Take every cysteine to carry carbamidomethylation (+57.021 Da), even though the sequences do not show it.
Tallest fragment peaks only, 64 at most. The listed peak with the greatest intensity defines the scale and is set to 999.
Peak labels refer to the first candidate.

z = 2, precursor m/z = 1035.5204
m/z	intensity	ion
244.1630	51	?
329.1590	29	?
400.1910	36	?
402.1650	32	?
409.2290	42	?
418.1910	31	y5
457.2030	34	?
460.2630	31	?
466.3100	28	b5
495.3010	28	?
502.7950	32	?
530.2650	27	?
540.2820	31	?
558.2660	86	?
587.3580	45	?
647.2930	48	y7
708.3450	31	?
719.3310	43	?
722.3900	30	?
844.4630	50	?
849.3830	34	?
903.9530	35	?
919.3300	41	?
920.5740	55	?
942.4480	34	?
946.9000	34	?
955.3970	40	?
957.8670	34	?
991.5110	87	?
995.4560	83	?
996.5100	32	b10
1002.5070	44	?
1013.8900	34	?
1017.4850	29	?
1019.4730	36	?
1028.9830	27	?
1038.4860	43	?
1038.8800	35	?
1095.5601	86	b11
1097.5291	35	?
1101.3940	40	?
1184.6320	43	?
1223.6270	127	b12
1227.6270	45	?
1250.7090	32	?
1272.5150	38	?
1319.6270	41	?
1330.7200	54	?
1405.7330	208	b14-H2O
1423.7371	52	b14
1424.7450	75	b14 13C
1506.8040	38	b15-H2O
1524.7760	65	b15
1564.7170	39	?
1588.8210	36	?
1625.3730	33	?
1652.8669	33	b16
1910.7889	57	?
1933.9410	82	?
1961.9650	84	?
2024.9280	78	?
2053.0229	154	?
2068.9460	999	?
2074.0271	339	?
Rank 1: VPVAVQGEDTVQSLTQGDGVA
Estimated confidence: 85%
Next best: none found
Modifications: none
Calculated monoisotopic mass: 2069.0277 Da
Precursor mass error: -0.7 ppm
Intensity explained: 19%
Bonds covered: 7 of 20
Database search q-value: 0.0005
Protein match: Complement C3 (C3, P01024)
Protein positions: 387-407
Protein's organism: Homo sapiens
Precursor neutral mass: 2069.026 Da
Termini: one end was not made by the enzyme

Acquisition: The analysed material came from Homo sapiens. Enzymatic digestion was performed using trypsin. Measurements were performed with maXis as the instrument.